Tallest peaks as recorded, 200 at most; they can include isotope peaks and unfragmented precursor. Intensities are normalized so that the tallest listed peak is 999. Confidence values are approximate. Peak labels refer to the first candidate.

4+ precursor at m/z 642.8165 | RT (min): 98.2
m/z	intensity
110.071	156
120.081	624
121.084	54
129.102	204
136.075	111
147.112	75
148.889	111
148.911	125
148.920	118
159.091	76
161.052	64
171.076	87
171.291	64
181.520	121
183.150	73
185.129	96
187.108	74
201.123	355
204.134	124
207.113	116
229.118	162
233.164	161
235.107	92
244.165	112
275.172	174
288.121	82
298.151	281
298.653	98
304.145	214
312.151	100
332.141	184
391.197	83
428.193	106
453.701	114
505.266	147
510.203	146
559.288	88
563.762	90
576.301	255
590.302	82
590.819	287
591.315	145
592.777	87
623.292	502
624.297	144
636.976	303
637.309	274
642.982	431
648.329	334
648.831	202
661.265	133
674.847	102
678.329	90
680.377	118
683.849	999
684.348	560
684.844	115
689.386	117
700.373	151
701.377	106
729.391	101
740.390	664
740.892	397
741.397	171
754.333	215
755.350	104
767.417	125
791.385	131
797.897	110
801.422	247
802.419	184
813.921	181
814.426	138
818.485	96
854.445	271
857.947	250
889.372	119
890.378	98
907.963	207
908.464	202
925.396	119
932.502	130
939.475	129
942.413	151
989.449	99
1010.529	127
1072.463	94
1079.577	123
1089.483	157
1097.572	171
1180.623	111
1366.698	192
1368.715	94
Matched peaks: 683.85 y13^2; 740.39 y14^2; 120.08 immonium F; 684.35 y13^2 isotope; 623.29 b5; 740.89 y14^2 isotope; 648.33 y12^2; 590.82 y11^2; 576.30 y6; 754.33 b6; 907.96 y17^2; 129.10 y1-H2O; 648.83 y12^2 isotope; 908.46 y17^2 isotope; 1366.70 y13; 813.92 y15^2; 275.17 y3; 741.40 y14^2 2nd isotope; 1089.48 b9; 942.41 b8; 505.27 y5; 510.20 b4; 591.32 y11^2 isotope; 624.30 b5 isotope; 814.43 y15^2 isotope; 791.39 b7-CH4SO; 932.50 y9; 204.13 y2; 1079.58 y10; 925.40 b8-NH3; 689.39 y7; 207.11 int. SF-CO; 1180.62 y11; 428.19 b7^2; 674.85 y13-H2O^2; 312.15 b5^2; 185.13 int. IA; 1072.46 b9-NH3; 235.11 int. SF; 592.78 b10-H2O^2; 391.20 int. FDK; 288.12 int. ADT; 147.11 y1; 187.11 y2-NH3; 121.08 immonium F isotope
Top hit: KSM[Oxidation]M[Oxidation]IMTSFIADTFDKIATEAGK, very strong, 99%
PTMs: oxidation on M3 and oxidation on M4 | Theoretical neutral mass: 2567.2321 Da | Cleavages seen: 17 of 22 | Protein match: Histone H2B (TGME49_251870, A0A125YW38)

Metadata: Sample origin: Toxoplasma gondii ME49. Experimental condition: strain: ME49; extract: in-gel tryptic digest. The sample was digested using trypsin. Acquisition was done on Orbitrap Eclipse.